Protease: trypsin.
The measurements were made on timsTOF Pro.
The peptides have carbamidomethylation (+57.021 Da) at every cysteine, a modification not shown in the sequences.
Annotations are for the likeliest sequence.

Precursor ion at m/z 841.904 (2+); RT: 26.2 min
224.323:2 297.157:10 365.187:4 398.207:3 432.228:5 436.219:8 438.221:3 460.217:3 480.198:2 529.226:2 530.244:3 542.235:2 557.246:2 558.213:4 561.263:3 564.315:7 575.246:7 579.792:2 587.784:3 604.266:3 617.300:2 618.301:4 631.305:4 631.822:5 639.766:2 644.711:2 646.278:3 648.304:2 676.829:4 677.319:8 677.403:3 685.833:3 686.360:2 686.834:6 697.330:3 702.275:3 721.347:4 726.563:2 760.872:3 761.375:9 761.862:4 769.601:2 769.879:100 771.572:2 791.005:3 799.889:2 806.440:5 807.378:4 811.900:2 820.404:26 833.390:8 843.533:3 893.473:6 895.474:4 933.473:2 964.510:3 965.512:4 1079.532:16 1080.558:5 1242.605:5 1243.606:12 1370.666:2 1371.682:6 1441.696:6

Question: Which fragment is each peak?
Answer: internal-PAQ (297.16), y3 (365.19), y4 (436.22), internal-PAQY (460.22), y5 (564.32), internal-PAQYD (575.25), b5 (604.27), internal-PAQYDA (646.28), y12-H2O^2+ (676.83), y12-NH3^2+ (677.32), y6 (677.40), y12^2+ (685.83), b6-NH3 (702.28), y13^2+ (721.35), y14-H2O^2+ (760.87), y14-NH3^2+ (761.38), y14^2+ (769.88), y7 (806.44), p-NH3^2+ (833.39), y8 (893.47), y9 (964.51), y10 (1079.53), y11 (1242.61), y12 (1370.67), y13 (1441.70)

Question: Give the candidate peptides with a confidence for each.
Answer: [Carbamyl]-TPAQYDASELKASMK
Confidence: fairly confident

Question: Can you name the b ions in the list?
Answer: b5.

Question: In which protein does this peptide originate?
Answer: Annexin A2 (ANXA2, A2SW69), residues 105 to 119.

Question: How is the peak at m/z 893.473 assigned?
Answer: The ion observed at m/z 893.473 is y8. It represents the last 8 residues (SELKASMK), charge 1+.

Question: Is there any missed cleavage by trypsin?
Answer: The count is 1, after K11.